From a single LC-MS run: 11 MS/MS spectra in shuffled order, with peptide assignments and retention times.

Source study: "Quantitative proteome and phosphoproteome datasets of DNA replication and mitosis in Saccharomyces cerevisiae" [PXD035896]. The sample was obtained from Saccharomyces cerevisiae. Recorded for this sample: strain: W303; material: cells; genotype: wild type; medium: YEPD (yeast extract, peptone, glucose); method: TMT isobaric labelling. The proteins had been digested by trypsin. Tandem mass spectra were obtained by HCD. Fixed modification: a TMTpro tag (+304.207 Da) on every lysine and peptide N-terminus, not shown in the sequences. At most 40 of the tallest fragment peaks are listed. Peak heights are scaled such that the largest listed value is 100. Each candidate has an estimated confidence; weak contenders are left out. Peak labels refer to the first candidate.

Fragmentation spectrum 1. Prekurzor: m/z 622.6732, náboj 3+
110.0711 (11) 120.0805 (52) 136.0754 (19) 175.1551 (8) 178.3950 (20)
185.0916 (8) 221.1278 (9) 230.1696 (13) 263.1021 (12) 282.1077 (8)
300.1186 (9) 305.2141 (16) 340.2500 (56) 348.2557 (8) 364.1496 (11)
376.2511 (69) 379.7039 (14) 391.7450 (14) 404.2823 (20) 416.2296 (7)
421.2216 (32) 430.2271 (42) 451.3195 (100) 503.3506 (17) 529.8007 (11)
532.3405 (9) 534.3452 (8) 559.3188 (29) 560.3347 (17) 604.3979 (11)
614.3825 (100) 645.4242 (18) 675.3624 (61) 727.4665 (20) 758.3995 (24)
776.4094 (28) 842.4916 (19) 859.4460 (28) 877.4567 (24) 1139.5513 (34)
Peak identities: 451.32 y1+, 614.38 y2+, 727.47 y3+, 842.49 y4+, 376.25 b1+, 560.33 b3+, 675.36 b4+, 776.41 b5+, 877.46 b6+, 1139.55 b8+, 758.40 b5-H2O+, 859.45 b6-H2O+, 348.26 a1+, 532.34 a3+, 185.09 internal-PS, 263.10 internal-FD, 282.11 internal-PSD-H2O, 300.12 internal-PSD, 364.15 internal-TFD, 120.08 immonium F, 136.08 immonium Y, 305.21 tag ion
Rank 1: APSDTTFDLYK (near certain, 99%)
Elution time: 35.2 minutes

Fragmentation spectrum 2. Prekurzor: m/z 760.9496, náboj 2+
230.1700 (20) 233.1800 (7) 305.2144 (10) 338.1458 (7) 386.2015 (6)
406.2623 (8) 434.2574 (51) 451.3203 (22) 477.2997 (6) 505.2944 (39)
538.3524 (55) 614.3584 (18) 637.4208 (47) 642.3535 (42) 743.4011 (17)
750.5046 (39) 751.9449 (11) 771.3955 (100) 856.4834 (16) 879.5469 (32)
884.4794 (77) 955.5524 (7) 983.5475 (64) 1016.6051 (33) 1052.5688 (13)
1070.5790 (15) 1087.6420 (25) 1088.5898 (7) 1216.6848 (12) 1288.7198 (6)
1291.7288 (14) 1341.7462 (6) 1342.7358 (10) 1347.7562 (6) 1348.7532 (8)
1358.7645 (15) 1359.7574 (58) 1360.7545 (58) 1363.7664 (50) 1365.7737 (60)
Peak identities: 451.32 y1+, 538.35 y2+, 637.42 y3+, 750.50 y4+, 879.55 y5+, 1016.61 y6+, 1087.64 y7+, 434.26 b1+, 505.29 b2+, 642.35 b3+, 771.40 b4+, 386.20 b4++, 884.48 b5+, 983.55 b6+, 1070.58 b7+, 1052.57 b7-H2O+, 406.26 a1+, 477.30 a2+, 614.36 a3+, 743.40 a4+, 856.48 a5+, 955.55 a6+, 751.94 parent-H2O++, 338.15 internal-AHE, 305.21 tag ion
Rank 1: EAHEIVSK (near certain, 99%)
Elution time: 7.8 minutes

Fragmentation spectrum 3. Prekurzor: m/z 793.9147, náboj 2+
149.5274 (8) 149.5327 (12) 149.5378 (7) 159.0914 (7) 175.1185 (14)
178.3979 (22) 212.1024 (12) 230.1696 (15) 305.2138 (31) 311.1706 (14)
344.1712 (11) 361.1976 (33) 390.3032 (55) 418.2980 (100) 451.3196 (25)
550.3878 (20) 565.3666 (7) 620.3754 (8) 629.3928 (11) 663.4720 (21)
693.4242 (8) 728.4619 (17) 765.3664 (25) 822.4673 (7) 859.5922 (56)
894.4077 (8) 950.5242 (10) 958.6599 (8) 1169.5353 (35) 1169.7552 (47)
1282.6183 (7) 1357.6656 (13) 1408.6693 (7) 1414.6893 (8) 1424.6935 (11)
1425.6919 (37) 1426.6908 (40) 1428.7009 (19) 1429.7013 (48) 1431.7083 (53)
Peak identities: 175.12 y1+, 361.20 y2+, 765.37 y6+, 894.41 y7+, 1169.54 y9+, 418.30 b1+, 565.37 b2+, 693.42 b3+, 822.47 b4+, 950.52 b6+, 344.17 y2-NH3+, 390.30 a1+, 159.09 immonium W, 305.21 tag ion
Rank 1: IFQEAGFEWR (near certain, 99%)
Elution time: 53.4 minutes

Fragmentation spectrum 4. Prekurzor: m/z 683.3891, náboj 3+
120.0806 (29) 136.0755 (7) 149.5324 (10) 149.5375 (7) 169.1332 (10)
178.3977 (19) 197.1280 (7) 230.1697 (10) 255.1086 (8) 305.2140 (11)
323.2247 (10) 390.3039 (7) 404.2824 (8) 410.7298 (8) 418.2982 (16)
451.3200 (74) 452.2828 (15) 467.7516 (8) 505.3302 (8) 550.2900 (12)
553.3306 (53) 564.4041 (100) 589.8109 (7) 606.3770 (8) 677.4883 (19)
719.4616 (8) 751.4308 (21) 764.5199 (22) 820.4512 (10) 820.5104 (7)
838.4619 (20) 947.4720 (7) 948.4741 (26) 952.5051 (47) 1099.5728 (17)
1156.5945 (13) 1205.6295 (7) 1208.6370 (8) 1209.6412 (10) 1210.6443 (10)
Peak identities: 451.32 y1+, 564.40 y2+, 677.49 y3+, 764.52 y4+, 452.28 b1+, 553.33 b2+, 751.43 b4+, 838.46 b5+, 952.51 b6+, 1099.57 b7+, 1156.59 b8+, 820.45 b5-H2O+, 120.08 immonium F, 305.21 tag ion
Rank 1: FTPTSNFGQSIIK (very likely, 90%)
Elution time: 49.0 minutes

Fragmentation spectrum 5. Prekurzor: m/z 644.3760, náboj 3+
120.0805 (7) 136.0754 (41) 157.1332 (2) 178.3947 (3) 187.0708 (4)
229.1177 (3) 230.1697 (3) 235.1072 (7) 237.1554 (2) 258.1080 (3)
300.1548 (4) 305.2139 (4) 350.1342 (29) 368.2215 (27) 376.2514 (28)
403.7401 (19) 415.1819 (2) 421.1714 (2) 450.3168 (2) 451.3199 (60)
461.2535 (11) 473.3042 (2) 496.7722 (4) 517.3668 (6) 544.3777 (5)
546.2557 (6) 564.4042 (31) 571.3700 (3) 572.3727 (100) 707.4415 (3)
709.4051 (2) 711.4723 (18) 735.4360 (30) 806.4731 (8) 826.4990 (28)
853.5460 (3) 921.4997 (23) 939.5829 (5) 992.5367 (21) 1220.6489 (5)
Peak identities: 451.32 y1+, 564.40 y2+, 711.47 y3+, 826.50 y4+, 939.58 y5+, 376.25 b1+, 473.30 b2+, 572.37 b3+, 735.44 b4+, 806.47 b5+, 921.50 b6+, 992.54 b7+, 1220.65 b9+, 544.38 a3+, 707.44 a4+, 187.07 internal-AD, 229.12 internal-ID, 235.11 internal-YA, 258.11 internal-ADA, 300.15 internal-DAI, 350.13 internal-YAD, 415.18 internal-DAID, 421.17 internal-YADA, 546.26 internal-PVYAD, 120.08 immonium F, 136.08 immonium Y, 305.21 tag ion
Rank 1: APVYADAIDFIK (near certain, 99%)
Elution time: 66.5 minutes

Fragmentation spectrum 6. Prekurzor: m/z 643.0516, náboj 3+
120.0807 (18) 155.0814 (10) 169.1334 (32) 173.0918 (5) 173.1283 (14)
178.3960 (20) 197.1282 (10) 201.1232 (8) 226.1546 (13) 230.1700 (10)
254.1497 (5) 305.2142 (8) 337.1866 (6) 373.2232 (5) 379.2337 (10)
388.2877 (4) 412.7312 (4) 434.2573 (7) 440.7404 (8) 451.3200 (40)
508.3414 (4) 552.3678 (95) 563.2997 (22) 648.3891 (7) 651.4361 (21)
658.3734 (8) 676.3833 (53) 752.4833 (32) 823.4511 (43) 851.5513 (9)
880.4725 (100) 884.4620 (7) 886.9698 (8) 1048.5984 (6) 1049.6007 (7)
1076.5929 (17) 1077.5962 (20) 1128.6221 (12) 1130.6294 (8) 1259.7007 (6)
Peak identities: 451.32 y1+, 552.37 y2+, 651.44 y3+, 752.48 y4+, 851.55 y5+, 434.26 b1+, 563.30 b2+, 676.38 b3+, 823.45 b4+, 880.47 b5+, 1076.59 b7+, 658.37 b3-H2O+, 648.39 a3+, 1048.60 a7+, 155.08 internal-GP, 169.13 internal-PV-CO, 173.13 internal-VT-CO, 197.13 internal-PV, 201.12 internal-VT, 254.15 internal-GPV, 120.08 immonium F, 305.21 tag ion, 1049.60 a7+ 13C, 1077.60 b7+ 13C
Rank 1: EEIFGPVVTVTK (near certain, 99%)
Elution time: 52.7 minutes

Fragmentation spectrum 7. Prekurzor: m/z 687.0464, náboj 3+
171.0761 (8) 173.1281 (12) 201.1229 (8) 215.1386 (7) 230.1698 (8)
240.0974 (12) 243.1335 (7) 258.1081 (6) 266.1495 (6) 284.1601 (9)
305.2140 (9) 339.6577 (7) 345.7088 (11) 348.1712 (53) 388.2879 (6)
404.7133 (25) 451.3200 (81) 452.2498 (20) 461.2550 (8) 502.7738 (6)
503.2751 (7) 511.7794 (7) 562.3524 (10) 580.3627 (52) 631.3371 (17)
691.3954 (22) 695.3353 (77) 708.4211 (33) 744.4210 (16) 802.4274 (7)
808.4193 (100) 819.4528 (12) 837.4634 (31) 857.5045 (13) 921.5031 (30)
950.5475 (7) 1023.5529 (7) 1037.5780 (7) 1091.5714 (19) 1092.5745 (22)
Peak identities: 451.32 y1+, 580.36 y2+, 708.42 y3+, 837.46 y4+, 950.55 y5+, 1037.58 y6+, 452.25 b1+, 695.34 b3+, 808.42 b4+, 921.50 b5+, 562.35 y2-H2O+, 691.40 y3-NH3+, 345.71 y3-H2O++, 819.45 y4-H2O+, 631.34 b3-CH4SO+, 744.42 b4-CH4SO+, 857.50 b5-CH4SO+, 1091.57 b7-H2O+, 173.13 internal-SL-CO, 201.12 internal-SL, 215.14 internal-LT, 240.10 internal-EQ-H2O, 243.13 internal-LE, 258.11 internal-EQ, 305.21 tag ion, 1092.57 b7-H2O+ 13C
Rank 1: M(ox)QDLLTSLEQEK (near certain, 99%)
Elution time: 44.7 minutes

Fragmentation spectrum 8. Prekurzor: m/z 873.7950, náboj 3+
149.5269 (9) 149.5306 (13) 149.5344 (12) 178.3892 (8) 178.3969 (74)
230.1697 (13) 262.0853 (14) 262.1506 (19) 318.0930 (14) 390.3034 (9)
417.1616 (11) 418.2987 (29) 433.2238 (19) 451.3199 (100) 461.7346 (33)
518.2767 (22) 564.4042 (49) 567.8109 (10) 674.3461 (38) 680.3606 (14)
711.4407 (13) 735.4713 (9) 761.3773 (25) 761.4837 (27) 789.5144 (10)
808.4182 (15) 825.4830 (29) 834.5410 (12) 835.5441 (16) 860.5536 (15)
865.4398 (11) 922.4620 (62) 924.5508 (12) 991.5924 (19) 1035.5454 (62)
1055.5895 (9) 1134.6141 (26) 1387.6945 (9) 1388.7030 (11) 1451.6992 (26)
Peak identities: 451.32 y1+, 564.40 y2+, 711.44 y3+, 825.48 y4+, 924.55 y5+, 1055.59 y6+, 418.30 b1+, 680.36 b3+, 808.42 b4+, 865.44 b5+, 922.46 b6+, 1035.55 b7+, 1134.61 b8+, 1451.70 b11+, 761.48 y4-CH4SO+, 860.55 y5-CH4SO+, 991.59 y6-CH4SO+, 1387.69 b11-CH4SO+, 390.30 a1+, 262.09 internal-NM(ox), 318.09 internal-SDD, 417.16 internal-VSDD, 1388.70 b11-CH4SO+ 13C
Rank 1: IM(ox)DQGGLVSDDIMVNM(ox)IK (near certain, 99%)
Elution time: 54.1 minutes

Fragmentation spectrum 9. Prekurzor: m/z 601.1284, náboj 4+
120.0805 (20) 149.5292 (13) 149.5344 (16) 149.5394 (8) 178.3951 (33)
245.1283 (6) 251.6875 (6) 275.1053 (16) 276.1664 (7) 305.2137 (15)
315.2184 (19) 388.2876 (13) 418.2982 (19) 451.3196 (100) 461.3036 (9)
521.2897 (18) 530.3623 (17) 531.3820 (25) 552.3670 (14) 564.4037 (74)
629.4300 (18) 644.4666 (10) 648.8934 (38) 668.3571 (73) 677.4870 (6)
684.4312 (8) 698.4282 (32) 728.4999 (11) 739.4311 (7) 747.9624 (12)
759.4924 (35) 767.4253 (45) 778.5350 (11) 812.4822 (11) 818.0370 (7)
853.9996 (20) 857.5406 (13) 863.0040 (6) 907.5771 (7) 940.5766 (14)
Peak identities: 451.32 y1+, 564.40 y2+, 677.49 y3+, 778.54 y4+, 907.58 y5+, 818.04 y9++, 521.29 b2+, 668.36 b3+, 767.43 b4+, 648.89 b6++, 698.43 b7++, 747.96 b8++, 812.48 b9++, 863.00 b10++, 854.00 b10-H2O++, 739.43 a4+, 530.36 internal-PK, 629.43 internal-VPK, 728.50 internal-VPKV, 857.54 internal-PKVVE, 120.08 immonium F, 305.21 tag ion
Rank 1: SEFVPKVVETLLK (near certain, 99%)
Elution time: 81.9 minutes

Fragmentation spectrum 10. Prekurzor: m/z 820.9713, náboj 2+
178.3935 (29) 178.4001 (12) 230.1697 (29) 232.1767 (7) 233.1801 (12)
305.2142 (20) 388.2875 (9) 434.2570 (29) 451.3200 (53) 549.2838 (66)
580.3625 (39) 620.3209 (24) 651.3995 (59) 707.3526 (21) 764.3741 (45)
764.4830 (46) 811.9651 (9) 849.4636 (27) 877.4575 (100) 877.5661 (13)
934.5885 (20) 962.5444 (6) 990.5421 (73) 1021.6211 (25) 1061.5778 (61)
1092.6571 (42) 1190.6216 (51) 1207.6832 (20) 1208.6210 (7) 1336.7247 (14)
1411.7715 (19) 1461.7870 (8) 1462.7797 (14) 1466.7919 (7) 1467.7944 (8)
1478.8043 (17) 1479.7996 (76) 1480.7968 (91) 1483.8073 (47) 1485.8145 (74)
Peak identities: 451.32 y1+, 580.36 y2+, 651.40 y3+, 764.48 y4+, 877.57 y5+, 934.59 y6+, 1021.62 y7+, 1092.66 y8+, 1207.68 y9+, 434.26 b1+, 549.28 b2+, 620.32 b3+, 707.35 b4+, 764.37 b5+, 877.46 b6+, 990.54 b7+, 1061.58 b8+, 1190.62 b9+, 849.46 a6+, 962.54 a7+, 811.97 parent-H2O++, 305.21 tag ion
Rank 1: EDASGLLAEK (near certain, 99%)
Elution time: 24.2 minutes

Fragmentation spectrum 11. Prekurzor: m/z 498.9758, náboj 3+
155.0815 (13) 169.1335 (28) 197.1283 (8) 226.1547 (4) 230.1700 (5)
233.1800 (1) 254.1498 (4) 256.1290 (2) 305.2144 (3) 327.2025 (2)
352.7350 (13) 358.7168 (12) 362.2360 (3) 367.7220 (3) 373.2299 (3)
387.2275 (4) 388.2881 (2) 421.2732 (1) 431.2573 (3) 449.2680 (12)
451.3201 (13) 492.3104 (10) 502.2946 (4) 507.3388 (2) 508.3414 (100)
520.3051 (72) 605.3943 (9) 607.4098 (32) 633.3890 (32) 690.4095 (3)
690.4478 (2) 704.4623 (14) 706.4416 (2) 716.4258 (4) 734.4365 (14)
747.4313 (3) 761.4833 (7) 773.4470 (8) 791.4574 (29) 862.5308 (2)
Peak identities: 451.32 y1+, 508.34 y2+, 607.41 y3+, 704.46 y4+, 352.74 y4++, 761.48 y5+, 862.53 y6+, 362.24 b1+, 449.27 b2+, 520.31 b3+, 633.39 b4+, 734.44 b5+, 791.46 b6+, 431.26 b2-H2O+, 502.29 b3-H2O+, 716.43 b5-H2O+, 773.45 b6-H2O+, 421.27 a2+, 492.31 a3+, 605.39 a4+, 706.44 a5+, 155.08 internal-GP, 169.13 internal-PV-CO, 197.13 internal-PV, 254.15 internal-GPV, 256.13 internal-TGP, 305.21 tag ion
Rank 1: GSAITGPVGK (near certain, 99%)
Elution time: 14.0 minutes